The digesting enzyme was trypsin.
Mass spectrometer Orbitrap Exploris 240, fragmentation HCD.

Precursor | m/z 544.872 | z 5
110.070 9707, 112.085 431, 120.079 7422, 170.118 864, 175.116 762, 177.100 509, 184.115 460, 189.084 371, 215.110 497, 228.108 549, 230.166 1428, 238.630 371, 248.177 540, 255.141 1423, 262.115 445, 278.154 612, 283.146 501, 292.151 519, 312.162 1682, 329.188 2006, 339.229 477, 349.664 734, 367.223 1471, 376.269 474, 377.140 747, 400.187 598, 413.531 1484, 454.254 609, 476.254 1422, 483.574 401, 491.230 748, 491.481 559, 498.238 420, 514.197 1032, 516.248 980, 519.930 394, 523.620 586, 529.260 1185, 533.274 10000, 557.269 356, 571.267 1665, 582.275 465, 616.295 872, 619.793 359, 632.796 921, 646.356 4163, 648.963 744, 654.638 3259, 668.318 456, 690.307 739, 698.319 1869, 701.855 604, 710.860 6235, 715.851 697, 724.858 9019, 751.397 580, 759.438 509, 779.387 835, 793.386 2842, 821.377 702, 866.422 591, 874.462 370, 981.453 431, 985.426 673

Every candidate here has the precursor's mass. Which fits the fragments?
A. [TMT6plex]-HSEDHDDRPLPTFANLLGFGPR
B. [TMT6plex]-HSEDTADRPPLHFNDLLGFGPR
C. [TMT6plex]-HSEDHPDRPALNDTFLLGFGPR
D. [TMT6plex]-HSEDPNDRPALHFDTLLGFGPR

Answer: B
Looking at matched b and y ions, we get 15 for A, 27 for B, 15 for C and 15 for D.

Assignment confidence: almost certain
Identified fragments:
110.070 immonium H
112.085 immonium R-NH3
120.079 immonium F
175.116 y1
184.115 b1(2+)
230.166 tag ion
238.630 y4(2+)
255.141 y2-NH3
262.115 FN internal
283.146 b3-H2O(2+)
292.151 b3(2+)
312.162 y3-NH3
329.188 y3
339.229 a1
349.664 b4(2+)
367.223 b1
377.140 FND internal
400.187 b5(2+)
413.531 b9(3+)
454.254 b2
476.254 y4
483.574 b11(3+)
514.197 HFND internal
516.248 y5-NH3
529.260 b12(3+)
533.274 y5
571.267 b8(2+)
616.295 b14(3+)
619.793 b9(2+)
646.356 y6
654.638 b15(3+)
668.318 b10(2+)
698.319 b4
715.851 b11-H2O(2+)
724.858 b11(2+)
759.438 y7
793.386 b12(2+)
874.462 y8
981.453 b15(2+)
985.426 b7